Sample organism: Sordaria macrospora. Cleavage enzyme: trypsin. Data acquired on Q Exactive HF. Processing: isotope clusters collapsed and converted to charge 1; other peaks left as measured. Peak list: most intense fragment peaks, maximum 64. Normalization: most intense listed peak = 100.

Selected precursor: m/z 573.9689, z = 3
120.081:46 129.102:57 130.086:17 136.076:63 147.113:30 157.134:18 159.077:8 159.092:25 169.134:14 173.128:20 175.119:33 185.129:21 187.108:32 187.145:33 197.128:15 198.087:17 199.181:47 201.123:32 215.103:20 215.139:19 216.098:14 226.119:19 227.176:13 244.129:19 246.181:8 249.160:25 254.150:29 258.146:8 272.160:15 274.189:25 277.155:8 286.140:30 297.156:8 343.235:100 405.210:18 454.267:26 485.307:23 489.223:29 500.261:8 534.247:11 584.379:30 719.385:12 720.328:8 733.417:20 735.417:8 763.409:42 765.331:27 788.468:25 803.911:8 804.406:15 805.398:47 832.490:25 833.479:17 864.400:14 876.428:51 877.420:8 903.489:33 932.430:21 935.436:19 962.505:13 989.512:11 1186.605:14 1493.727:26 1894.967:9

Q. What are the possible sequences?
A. ILDKM[Oxidation]EADGFIQPVK, probability 99%

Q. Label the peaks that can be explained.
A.
imm F 120.081
y1-H2O 129.102
y1-NH3 130.086
y1 147.113
a2 199.181
b2 227.176
y2 246.181
y3 343.235
y4-NH3 454.267
y5 584.379
y7 788.468
y14 2+ 803.911
y14 2+ isotope 804.406
y8 903.489
b8 932.430
y11-CH4SO 1186.605
y13 1493.727

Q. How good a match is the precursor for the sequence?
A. m/z calculated: 573.9710. Resulting error: -3.7 ppm.

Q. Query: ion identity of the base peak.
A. The peak at m/z 343.235 is assigned to y3, which represents the last 3 residues (PVK), charge 1+.